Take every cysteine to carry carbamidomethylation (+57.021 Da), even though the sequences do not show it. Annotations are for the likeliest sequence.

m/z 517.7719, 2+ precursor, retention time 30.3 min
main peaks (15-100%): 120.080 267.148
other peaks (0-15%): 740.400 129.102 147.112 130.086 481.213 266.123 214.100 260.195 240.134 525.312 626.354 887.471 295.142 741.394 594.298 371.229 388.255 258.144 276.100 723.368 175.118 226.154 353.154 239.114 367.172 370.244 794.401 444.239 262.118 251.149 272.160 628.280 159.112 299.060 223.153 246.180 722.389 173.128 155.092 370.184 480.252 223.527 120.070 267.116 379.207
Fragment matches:
imm(F): 120.08
y1-H2O: 129.10
y1-NH3: 130.09
y1: 147.11
int. TH: 239.11
y2: 260.20
int. FN: 262.12
int. HQ: 266.12
a2: 267.15
b2: 295.14
int. NTH: 353.15
int. THQ: 367.17
y3-H2O: 370.24
y3-NH3: 371.23
int. HQL: 379.21
y3: 388.26
y7(2+): 444.24
int. THQL: 480.25
int. NTHQ: 481.21
y4: 525.31
y5: 626.35
y6-H2O: 722.39
y6-NH3: 723.37
y6: 740.40
y7: 887.47
Candidate: FFNTHQLK (high)
Monoisotopic mass: 1033.5345 Da; Mass error: -5.1 ppm; Bonds covered: 7 of 7; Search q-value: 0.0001; From protein: E3 ubiquitin-protein ligase TRIP12 (Trip12, G5E870); Organism: Mus musculus

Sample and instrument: Source organism: Mus musculus. Sample conditions: material: male germ cells; fraction: fraction 5. Proteolytic enzyme: trypsin. MS instrument: Q Exactive HF | fragmentation: HCD.